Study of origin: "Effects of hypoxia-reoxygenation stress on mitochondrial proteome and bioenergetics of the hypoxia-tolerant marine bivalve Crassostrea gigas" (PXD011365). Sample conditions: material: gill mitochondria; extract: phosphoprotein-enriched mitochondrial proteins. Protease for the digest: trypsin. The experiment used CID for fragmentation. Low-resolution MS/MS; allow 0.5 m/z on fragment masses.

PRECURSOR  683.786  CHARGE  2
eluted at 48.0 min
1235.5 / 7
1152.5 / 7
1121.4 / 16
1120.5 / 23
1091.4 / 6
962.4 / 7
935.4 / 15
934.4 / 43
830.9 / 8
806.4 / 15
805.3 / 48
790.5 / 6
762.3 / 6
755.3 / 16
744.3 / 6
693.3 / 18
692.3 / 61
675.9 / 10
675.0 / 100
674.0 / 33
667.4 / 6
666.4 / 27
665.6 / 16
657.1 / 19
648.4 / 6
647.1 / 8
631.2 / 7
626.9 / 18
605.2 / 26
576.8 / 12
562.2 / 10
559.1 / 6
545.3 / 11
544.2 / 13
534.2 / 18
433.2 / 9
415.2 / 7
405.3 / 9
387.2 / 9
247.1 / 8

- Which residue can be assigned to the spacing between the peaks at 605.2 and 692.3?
  With a residue mass of 87.0, serine (S) matches the gap of 87.1.

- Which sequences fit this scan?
  MDGEELSAEEEK [99%]

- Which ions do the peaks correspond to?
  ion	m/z
y3+	405.3
y4+	534.2
y5+	605.2
y6+	692.3
y7+	805.3
y8+	934.4
y10+	1120.5
y11+	1235.5
b2+	247.1
b4+	433.2
b5+	562.2
b7+	762.3
b9+	962.4
b10+	1091.4
y3-H2O+	387.2
b4-H2O+	415.2
b5-H2O+	544.2
b7-H2O+	744.3
precursor-H2O++	675.0
y6+ isotope	693.3
y7+ isotope	806.4
y8+ isotope	935.4
y10+ isotope	1121.4

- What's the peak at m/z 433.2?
  The m/z 433.2 peak is b4+, meaning the first 4 residues (MDGE), charge 1+.

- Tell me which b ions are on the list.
  b2, b4, b5, b7, b9 and b10.

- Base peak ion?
  mz=675.0; ion=precursor-H2O++; description=the whole peptide after loss of water